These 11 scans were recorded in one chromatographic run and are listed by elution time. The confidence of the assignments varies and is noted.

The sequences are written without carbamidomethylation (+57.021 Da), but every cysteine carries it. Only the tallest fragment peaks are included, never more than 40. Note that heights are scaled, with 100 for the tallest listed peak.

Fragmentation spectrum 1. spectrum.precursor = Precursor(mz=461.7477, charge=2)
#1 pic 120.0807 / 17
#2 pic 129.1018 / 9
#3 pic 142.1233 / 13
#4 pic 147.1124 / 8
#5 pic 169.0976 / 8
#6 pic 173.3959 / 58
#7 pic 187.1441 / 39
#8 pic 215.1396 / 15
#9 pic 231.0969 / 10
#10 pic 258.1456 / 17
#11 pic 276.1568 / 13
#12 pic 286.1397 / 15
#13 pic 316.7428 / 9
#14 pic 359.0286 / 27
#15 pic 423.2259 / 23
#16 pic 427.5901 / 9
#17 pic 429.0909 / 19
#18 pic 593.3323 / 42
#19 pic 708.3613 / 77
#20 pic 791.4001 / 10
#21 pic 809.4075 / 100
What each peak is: immonium F 120.0807 | y1-H2O 129.1018 | y1 147.1124 | a2 187.1441 | b2 215.1396 | y2-H2O 258.1456 | y2 276.1568 | internal DGL 286.1397 | y3 423.2259 | y5 593.3323 | y6 708.3613 | y7-H2O 791.4001 | y7 809.4075
Call: ITDGLFEK
Confidence: 99%
Precursor mass error: +0.1 ppm; Intensity explained: 72%; Backbone bonds with an ion: 6 of 7; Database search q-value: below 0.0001; Measured neutral mass: 921.481 Da

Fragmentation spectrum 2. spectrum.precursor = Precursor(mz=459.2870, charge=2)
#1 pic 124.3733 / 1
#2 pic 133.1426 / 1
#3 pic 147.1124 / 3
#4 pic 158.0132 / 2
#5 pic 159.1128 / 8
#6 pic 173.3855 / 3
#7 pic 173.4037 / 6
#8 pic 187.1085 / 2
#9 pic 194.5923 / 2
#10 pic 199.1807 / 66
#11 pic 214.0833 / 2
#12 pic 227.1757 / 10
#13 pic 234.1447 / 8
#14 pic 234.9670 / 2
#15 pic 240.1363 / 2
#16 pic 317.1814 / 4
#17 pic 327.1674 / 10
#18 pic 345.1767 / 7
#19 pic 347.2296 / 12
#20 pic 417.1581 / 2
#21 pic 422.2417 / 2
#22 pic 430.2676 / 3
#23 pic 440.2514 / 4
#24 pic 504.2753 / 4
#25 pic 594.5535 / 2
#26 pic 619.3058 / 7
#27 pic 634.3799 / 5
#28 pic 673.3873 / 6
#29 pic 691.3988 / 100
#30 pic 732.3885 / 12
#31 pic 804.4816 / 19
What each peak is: y1 147.1124 | a2 199.1807 | b2 227.1757 | y2 234.1447 | internal IGSS 345.1767 | y3 347.2296 | b5-H2O 440.2514 | y6 634.3799 | y7-H2O 673.3873 | y7 691.3988 | y8 804.4816
Call: LIGSSILSK
Confidence: 99%
Precursor mass error: +0.1 ppm; Intensity explained: 75%; Backbone bonds with an ion: 6 of 8; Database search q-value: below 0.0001; Measured neutral mass: 916.559 Da

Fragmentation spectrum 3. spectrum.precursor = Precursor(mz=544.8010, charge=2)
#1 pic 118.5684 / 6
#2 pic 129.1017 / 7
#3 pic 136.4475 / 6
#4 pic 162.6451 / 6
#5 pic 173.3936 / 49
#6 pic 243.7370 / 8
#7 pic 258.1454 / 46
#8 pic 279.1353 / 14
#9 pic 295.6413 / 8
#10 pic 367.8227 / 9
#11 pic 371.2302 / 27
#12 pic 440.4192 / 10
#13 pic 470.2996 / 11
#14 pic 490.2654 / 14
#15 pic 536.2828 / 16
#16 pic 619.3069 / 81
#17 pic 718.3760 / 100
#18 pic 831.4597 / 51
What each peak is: b3 258.1454 | b4 371.2302 | b5 470.2996 | y4 490.2654 | y5 619.3069 | y6 718.3760 | y7 831.4597
Call: SGLLVEEVSR
Confidence: 90%
Precursor mass error: +0.1 ppm; Intensity explained: 70%; Backbone bonds with an ion: 4 of 9; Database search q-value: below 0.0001; Measured neutral mass: 1087.587 Da

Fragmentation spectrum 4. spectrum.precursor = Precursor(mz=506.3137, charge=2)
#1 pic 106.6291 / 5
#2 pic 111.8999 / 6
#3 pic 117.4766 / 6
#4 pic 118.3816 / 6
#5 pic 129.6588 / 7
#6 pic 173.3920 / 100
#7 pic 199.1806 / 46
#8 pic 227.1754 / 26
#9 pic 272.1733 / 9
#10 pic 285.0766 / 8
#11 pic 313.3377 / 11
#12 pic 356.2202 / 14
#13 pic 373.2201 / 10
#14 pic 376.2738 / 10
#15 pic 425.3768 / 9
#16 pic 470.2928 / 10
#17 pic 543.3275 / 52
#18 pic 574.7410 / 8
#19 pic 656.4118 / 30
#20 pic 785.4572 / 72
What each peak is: a2 199.1806 | b2 227.1754 | y2 272.1733 | b3 356.2202 | y3 373.2201 | y5 543.3275 | y6 656.4118 | y7 785.4572
Call: LLELGITPR
Confidence: 99%
Precursor mass error: +0.4 ppm; Intensity explained: 58%; Backbone bonds with an ion: 5 of 8; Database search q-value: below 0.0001; Measured neutral mass: 1010.613 Da

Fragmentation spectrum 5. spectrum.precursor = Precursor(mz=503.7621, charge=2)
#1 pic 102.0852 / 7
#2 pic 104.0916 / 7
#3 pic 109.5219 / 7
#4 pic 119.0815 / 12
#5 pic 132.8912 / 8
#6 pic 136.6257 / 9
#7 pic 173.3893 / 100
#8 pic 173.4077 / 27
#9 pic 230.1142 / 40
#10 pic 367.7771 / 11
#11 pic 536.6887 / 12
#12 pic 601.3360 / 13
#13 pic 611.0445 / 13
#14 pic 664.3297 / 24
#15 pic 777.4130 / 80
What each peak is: b2 230.1142 | y7 664.3297 | y8 777.4130
Call: TQLGSTASNK
Confidence: 60%
Measured neutral mass: 1005.510 Da

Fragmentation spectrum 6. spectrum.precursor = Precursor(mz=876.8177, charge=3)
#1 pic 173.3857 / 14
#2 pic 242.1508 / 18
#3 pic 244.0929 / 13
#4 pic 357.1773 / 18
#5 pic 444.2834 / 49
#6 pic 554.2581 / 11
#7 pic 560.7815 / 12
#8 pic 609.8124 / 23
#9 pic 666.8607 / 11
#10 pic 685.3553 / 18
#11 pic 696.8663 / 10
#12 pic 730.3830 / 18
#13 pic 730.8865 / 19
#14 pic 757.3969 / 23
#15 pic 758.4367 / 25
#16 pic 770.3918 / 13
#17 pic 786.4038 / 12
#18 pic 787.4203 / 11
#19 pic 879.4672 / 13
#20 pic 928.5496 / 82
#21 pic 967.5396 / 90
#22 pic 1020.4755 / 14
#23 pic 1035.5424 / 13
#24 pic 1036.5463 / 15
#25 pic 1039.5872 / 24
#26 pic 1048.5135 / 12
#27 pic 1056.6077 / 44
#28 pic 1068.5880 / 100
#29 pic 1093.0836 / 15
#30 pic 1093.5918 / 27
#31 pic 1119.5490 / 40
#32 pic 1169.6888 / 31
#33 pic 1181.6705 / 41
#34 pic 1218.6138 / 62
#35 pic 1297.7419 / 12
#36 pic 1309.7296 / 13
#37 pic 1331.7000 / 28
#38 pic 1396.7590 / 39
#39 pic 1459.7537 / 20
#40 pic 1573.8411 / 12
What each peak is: internal LQ 242.1508 | y4 444.2834 | b12(2+) 609.8124 | b14(2+) 730.3830 | b14(2+) 13C 730.8865 | y7 758.4367 | b17(2+) 879.4672 | y9 928.5496 | b20(2+) 1036.5463 | y10-NH3 1039.5872 | b10 1048.5135 | y10 1056.6077 | b21(2+) 1093.0836 | b21(2+) 13C 1093.5918 | b11 1119.5490 | y11 1169.6888 | b12 1218.6138 | y12 1297.7419 | b13 1331.7000 | b14 1459.7537
Call: VVGTDPNHDIAVLQIQGLSNLPTVK
Confidence: 90%
Precursor mass error: +1.1 ppm; Intensity explained: 54%; Backbone bonds with an ion: 11 of 24; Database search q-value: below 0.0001; Measured neutral mass: 2627.431 Da

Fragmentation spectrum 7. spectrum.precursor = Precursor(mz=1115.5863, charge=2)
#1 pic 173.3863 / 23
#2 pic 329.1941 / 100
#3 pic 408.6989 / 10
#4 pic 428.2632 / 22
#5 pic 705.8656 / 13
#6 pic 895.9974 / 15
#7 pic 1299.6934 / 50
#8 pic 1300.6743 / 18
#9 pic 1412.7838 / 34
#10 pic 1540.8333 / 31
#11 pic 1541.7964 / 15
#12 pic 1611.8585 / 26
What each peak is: y3 329.1941 | y4 428.2632 | y12 1299.6934 | y13 1412.7838 | y14 1540.8333 | y15 1611.8585
Call: EFLTQAQIDSQISDLLVPGR
Confidence: 90%
Precursor mass error: -2.7 ppm; Intensity explained: 73%; Backbone bonds with an ion: 6 of 19; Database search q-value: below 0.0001; Measured neutral mass: 2229.158 Da

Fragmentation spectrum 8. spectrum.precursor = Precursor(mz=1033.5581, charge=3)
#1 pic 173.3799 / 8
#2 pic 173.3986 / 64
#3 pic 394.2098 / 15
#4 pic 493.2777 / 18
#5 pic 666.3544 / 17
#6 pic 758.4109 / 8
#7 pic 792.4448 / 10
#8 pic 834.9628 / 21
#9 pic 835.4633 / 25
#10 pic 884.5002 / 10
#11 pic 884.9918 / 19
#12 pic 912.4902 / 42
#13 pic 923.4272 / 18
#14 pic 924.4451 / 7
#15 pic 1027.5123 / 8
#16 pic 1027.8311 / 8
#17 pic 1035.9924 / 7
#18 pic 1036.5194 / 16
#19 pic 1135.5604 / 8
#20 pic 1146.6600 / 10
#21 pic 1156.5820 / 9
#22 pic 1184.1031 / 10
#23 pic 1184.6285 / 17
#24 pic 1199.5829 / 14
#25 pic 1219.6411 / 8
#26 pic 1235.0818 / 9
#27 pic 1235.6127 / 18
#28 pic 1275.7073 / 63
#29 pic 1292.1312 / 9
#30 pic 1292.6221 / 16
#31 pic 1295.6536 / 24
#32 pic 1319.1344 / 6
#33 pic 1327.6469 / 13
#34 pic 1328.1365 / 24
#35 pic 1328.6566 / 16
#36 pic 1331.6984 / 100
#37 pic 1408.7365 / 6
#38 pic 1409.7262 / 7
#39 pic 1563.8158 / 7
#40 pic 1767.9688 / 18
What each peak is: internal PPQA 394.2098 | internal PPQAV 493.2777 | y13(2+) 666.3544 | b18(2+) 834.9628 | b18(2+) 13C 835.4633 | b19(2+) 884.5002 | y18(2+) 912.4902 | y9 923.4272 | y10 1036.5194 | y11 1135.5604 | b13 1146.6600 | b14 1275.7073 | y13 1331.6984 | b19 1767.9688
Call: VHLSGGVGIGGVLEPPQAVPVVIGDDAFVGSR
Confidence: 60%
Measured neutral mass: 3097.652 Da

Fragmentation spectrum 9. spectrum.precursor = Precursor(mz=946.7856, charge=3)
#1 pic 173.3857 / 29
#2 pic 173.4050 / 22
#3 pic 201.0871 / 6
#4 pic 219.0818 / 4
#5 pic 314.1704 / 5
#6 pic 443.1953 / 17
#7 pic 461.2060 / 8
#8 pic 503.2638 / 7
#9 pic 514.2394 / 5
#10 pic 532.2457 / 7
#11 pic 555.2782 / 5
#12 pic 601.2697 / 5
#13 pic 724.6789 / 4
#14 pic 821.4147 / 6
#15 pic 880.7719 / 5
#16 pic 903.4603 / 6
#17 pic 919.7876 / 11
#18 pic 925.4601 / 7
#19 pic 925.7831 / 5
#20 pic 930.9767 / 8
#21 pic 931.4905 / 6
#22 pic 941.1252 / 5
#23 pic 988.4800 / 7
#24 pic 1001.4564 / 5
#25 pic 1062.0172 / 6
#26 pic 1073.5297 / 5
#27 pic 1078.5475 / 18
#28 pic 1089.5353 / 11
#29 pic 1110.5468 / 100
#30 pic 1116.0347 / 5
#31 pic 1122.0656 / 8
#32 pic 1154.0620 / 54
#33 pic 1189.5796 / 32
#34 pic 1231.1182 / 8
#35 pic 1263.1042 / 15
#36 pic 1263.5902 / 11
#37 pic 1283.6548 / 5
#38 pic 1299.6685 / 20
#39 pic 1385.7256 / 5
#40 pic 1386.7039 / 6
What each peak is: b2 201.0871 | internal M[Oxidation]A 219.0818 | b3 314.1704 | b4-H2O 443.1953 | b4 461.2060 | b5-H2O 514.2394 | b5 532.2457 | b6-CH4SO 555.2782 | b6-H2O 601.2697 | y7 821.4147 | parent-CH4SO(3+) 925.4601 | y16(2+) 930.9767 | parent-NH3(3+) 941.1252 | y17(2+) 988.4800 | y18(2+) 1062.0172 | y19-CH4SO(2+) 1078.5475 | y19(2+) 1110.5468 | y20-CH4SO(2+) 1122.0656 | y20(2+) 1154.0620 | y21(2+) 1189.5796 | y22(2+) 1263.1042
Call: EALM[Oxidation]ASPFDFSELQANHILDM[Oxidation]TLGR
Confidence: 90%
Precursor mass error: -0.5 ppm; Intensity explained: 65%; Backbone bonds with an ion: 9 of 24; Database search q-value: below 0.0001; Measured neutral mass: 2837.335 Da

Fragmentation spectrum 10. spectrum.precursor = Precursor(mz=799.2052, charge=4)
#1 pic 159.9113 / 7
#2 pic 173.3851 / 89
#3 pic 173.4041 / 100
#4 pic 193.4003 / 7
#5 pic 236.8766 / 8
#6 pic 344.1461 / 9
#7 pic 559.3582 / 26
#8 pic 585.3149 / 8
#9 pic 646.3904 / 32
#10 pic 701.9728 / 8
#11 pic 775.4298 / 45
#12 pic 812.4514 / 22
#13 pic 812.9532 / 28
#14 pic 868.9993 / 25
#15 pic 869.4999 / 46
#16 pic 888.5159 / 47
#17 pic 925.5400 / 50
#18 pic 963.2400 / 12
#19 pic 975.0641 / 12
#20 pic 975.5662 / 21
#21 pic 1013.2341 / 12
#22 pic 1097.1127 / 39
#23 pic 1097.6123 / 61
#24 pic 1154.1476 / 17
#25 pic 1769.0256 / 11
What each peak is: internal DLD 344.1461 | y5 559.3582 | y6 646.3904 | y7 775.4298 | b14(2+) 812.4514 | b14(2+) 13C 812.9532 | b15(2+) 868.9993 | b15(2+) 13C 869.4999 | y8 888.5159 | b16(2+) 925.5400 | b17(2+) 975.0641 | b17(2+) 13C 975.5662 | b19(2+) 1097.1127 | b19(2+) 13C 1097.6123
Call: IIKDLDIDLVDRDVILVEDIIESGLTLR
Confidence: 90%
Precursor mass error: +1.9 ppm; Intensity explained: 62%; Backbone bonds with an ion: 9 of 27; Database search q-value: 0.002; Measured neutral mass: 3192.792 Da

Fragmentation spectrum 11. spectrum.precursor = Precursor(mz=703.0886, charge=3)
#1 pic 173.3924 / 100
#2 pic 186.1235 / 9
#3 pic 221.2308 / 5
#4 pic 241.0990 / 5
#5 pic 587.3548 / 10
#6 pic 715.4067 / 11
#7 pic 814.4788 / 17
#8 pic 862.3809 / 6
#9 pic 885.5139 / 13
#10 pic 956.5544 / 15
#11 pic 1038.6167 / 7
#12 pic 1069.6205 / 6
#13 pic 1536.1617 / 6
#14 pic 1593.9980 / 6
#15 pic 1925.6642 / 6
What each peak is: a2 186.1235 | y5 587.3548 | y6 715.4067 | y7 814.4788 | y8 885.5139 | y9 956.5544 | b10 1038.6167 | y10 1069.6205
Call: NVATIIAIELLAAVQGIELR
Confidence: 90%
Precursor mass error: +1.3 ppm; Intensity explained: 40%; Backbone bonds with an ion: 6 of 19; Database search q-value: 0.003; Measured neutral mass: 2106.244 Da

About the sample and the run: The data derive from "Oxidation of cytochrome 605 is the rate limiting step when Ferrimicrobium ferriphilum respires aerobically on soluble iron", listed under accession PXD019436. The material is from Ferrimicrobium acidiphilum DSM 19497. Sample conditions: run type: fraction series; strain: DSM 19497; material: cells; fraction: basic reverse phase fraction 01. The protein sample was treated with trypsin for digestion. For these measurements the instrument was Orbitrap Fusion and fragmentation was done by HCD.